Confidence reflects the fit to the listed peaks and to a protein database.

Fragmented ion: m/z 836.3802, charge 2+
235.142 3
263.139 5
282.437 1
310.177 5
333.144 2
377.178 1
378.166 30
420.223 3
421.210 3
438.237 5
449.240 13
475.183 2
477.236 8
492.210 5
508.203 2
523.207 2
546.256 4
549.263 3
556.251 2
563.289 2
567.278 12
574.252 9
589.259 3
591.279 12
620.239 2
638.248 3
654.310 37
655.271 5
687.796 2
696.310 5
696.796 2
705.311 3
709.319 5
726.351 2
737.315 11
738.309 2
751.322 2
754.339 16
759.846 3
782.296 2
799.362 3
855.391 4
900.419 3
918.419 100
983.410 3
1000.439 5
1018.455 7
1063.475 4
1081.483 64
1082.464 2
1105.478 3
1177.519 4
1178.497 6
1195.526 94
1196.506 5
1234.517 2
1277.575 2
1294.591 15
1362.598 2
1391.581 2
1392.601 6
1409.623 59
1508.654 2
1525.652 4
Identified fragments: y2 +YK 310.177; y3 +Q 438.237; y4 +E 567.278; y5 +S 654.310; y7 +TY 918.419; y8 +Y 1081.483; y9 +N 1195.526; y10 +V 1294.591; y11 +D 1409.623; y11^2+ 705.311; b2 +YV 263.139; b3 +D 378.166; b4 +V 477.236; b5 +N 591.279; b6 +Y 754.339; b7 +T 855.391; b8 +Y 1018.455; b9 +S 1105.478; b10 +E 1234.517; b11 +Q 1362.598; b12 +Y 1525.652; y3-H2O 420.223; y3-NH3 421.210; y4-H2O 549.263; y6-H2O 799.362; y7-H2O 900.419; y8-H2O 1063.475; y9-H2O 1177.519; y9-NH3 1178.497; y9-H2O^2+ 589.259; y10-NH3 1277.575; y11-NH3 1392.601; y11-H2O^2+ 696.310; y11-NH3^2+ 696.796; b5-NH3 574.252; b6-NH3 737.315; b8-H2O 1000.439; a2 235.142; a4 449.240; a6 726.351; internal DVNY 492.210; internal YSEQ 508.203
Interpretation: YVDVNYTYSEQYK
Certainty: very high
Not ruled out: none close
Error: -0.3 ppm; Explained intensity: 91%; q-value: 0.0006; Protein: Merozoite surface protein MSA180 (PF3D7_1014100, Q8IJQ4); Residues: 640-652; Protein's organism: Plasmodium falciparum; Neutral mass: 1670.746 Da; Residues the ladder does not order: Y1-V2

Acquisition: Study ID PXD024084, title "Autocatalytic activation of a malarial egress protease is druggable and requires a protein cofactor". Sample species: Plasmodium falciparum 3D7. The study examines how the malaria parasite egress protease SERA6 is activated at egress. Internally HA-tagged SERA6 (SERA6-mTAP) was immunoprecipitated from schizonts sampled over the course of egress. Coomassie-stained gel bands were analysed by peptide mapping to define the processed SERA6 species and co-purifying proteins. Recorded for this sample: material: schizonts (in human erythrocytes); extract: anti-HA immunoprecipitate, SDS-PAGE gel band; fraction: gel band J. The protease used was trypsin. Acquired on Orbitrap Fusion Lumos with CID.